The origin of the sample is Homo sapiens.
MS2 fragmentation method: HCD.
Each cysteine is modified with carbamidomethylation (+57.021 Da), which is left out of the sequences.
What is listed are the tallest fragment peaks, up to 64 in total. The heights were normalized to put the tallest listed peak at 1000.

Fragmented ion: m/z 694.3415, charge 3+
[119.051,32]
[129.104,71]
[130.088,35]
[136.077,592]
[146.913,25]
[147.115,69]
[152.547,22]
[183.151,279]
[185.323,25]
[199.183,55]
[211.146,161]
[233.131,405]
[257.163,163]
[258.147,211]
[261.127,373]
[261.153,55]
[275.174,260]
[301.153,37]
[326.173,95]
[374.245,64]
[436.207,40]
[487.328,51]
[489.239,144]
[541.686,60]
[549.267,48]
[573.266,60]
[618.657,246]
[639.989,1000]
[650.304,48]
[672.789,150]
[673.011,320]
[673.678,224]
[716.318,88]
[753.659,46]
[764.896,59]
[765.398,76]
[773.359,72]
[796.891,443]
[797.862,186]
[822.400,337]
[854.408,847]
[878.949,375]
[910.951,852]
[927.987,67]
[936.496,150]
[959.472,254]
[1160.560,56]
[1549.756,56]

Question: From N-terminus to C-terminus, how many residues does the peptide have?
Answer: Residue count: 19.

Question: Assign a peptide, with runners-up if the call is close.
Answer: YPLDGAARGEDTSM(ox)NLVQK
How sure: confident, 99%

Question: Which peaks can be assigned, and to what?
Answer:
y18+++ 639.989
y17++ 910.951
y16++ 854.408
Y immonium 136.077
y15++ 796.891
a2 233.131
y17-CH4SO++ 878.949
b2 261.127
precursor-CH4SO+++ 673.011
internal PL-CO 183.151
y2 275.174
y18++ 959.472
y2-NH3 258.147
b15++ 797.862
y2-H2O 257.163
internal PL 211.146
y8 936.496
b4 489.239
internal PLD 326.173
y15-CH4SO++ iso1 765.398
y1-H2O 129.104
y1 147.115
y3 374.245
b11++ 573.266
y15-CH4SO++ 764.896
y4 487.328
y1-NH3 130.088